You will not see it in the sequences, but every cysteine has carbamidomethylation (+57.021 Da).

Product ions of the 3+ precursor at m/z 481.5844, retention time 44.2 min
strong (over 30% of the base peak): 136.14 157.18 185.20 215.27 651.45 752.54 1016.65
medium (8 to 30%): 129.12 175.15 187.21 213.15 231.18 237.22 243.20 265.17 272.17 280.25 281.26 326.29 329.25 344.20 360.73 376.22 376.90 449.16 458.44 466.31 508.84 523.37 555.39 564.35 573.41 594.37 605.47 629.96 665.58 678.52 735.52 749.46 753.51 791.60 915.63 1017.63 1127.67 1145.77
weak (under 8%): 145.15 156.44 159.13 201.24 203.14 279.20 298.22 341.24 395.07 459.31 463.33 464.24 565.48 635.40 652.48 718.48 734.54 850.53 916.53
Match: IAIETYTGAGHGPR 0.99
Formula: C63H99N19O20 | Calculated monoisotopic mass: 1441.7314 Da | Intensity explained: 63% | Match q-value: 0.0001 | Source protein: Uncharacterized protein (DR_1116, Q9RVB3) | Location: 171-184 | Organism: Deinococcus radiodurans | Order not fixed by the main ion series: none
Fragment matches:
- y1, 175.15
- y2, 272.17
- y3, 329.25
- y4, 466.31
- y5, 523.37
- y6, 594.37
- y7, 651.45
- y7²⁺, 326.29
- y8, 752.54
- y8²⁺, 376.90
- y9, 915.63
- y9²⁺, 458.44
- y10, 1016.65
- y10²⁺, 508.84
- y11, 1145.77
- y11²⁺, 573.41
- y12²⁺, 629.96
- y13²⁺, 665.58
- b2, 185.20
- b3, 298.22
- y8-H2O, 734.54
- y11-H2O²⁺, 564.35
- b3-H2O, 280.25
- y1-H2O or a2, 157.18
- imm. Y, 136.14
- y7 13C, 652.48
- y8 13C, 753.51
- y9 13C, 916.53
- y10 13C, 1017.63

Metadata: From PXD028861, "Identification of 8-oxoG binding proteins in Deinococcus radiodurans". Sample organism: Deinococcus radiodurans R1 = ATCC 13939 = DSM 20539. The digest was prepared with trypsin. Tandem mass spectra were obtained by HCD. Low-resolution MS/MS; allow 0.5 m/z on fragment masses.